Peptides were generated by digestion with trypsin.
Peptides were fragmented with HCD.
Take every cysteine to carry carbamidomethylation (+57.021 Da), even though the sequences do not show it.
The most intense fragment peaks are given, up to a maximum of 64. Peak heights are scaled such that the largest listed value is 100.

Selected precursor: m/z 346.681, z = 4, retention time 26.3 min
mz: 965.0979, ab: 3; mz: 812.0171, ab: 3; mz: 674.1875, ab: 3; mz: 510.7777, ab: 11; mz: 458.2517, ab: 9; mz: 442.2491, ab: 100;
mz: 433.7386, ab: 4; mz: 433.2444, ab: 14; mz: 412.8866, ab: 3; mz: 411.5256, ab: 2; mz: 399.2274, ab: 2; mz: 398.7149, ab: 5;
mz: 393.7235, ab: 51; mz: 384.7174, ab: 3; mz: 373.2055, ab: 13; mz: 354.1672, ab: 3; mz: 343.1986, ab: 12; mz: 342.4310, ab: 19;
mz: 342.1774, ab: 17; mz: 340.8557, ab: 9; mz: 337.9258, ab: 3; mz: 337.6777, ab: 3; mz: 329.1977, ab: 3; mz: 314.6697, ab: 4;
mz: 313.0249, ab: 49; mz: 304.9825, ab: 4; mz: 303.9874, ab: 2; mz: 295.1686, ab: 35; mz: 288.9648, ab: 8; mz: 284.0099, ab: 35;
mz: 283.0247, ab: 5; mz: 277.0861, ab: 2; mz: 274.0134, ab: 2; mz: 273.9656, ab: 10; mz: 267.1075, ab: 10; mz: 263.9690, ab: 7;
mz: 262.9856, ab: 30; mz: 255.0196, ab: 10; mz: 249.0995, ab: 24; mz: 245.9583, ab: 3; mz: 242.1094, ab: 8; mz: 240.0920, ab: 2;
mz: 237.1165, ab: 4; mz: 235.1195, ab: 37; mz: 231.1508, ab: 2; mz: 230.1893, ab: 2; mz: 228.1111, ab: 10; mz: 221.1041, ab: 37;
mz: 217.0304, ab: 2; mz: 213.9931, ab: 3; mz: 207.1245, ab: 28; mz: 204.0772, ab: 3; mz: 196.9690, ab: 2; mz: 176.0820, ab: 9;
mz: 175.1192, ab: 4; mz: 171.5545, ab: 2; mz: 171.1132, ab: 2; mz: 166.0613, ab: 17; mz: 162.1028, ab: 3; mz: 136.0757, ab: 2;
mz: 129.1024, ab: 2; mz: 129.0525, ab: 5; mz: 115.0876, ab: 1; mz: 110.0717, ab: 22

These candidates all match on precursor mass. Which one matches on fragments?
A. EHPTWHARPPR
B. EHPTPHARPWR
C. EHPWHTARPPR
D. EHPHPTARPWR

Answer: D
Number of matched b and y ions: 5 for A, 7 for B, 5 for C and 10 for D.

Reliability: almost certain
Fragment assignments:
mz,ion
442.2491,y7(2+)
393.7235,y6(2+)
235.1195,internal HP
295.1686,y7(3+)
207.1245,internal HP-CO
249.0995,b2-H2O
110.0717,Imm-H
342.4310,precursor-H2O(4+) isotope
342.1774,precursor-H2O(4+)
433.2444,y7-H2O(2+)
373.2055,y9(3+)
343.1986,y5(2+)
510.7777,y8(2+)
267.1075,b2
340.8557,y8(3+)
458.2517,y3
242.1094,b4-H2O(2+)
175.1192,y1
433.7386,y7-NH3(2+)
384.7174,y6-H2O(2+)